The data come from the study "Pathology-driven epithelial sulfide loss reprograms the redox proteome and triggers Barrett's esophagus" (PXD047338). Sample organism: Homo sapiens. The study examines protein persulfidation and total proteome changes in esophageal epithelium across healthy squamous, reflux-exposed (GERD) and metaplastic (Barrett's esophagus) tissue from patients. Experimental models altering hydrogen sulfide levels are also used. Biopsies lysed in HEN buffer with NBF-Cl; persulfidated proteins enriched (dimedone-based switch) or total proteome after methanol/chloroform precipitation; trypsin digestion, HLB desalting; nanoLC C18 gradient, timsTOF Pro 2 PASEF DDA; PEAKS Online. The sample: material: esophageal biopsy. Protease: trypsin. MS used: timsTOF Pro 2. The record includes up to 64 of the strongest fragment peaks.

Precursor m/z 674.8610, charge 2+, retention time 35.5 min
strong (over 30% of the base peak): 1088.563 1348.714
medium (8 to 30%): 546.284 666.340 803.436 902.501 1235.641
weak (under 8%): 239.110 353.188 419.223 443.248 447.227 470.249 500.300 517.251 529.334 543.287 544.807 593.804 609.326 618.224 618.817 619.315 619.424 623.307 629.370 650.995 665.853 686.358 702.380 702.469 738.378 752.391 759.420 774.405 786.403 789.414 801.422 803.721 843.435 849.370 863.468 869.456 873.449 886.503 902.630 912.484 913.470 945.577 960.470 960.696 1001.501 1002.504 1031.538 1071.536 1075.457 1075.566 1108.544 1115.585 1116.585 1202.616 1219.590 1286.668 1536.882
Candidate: LFGEVTRPTNSK
Assignment confidence: firm
Alternative assignments: none in contention
Modified residues: none; Elemental formula: C59H97N17O19; Monoisotopic mass: 1347.7147 Da; Precursor mass error: -5.3 ppm; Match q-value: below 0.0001; Protein match: Small ribosomal subunit protein mS33 (MRPS33, Q9Y291); Position in protein: 18-29; Species: Homo sapiens; Order taken from the database: P8-N10
Assigned peaks: 443.25: y8-NH3^2, 447.23: b4, 546.28: b5, 609.33: y11-H2O^2, 665.85: precursor-H2O^2, 666.34: precursor-NH3^2, 702.38: y6, 786.40: b7-NH3, 803.44: b7, 902.50: y8, 1031.54: y9, 1071.54: y10-NH3, 1088.56: y10, 1115.59: b10, 1202.62: b11, 1235.64: y11, 1348.71: precursor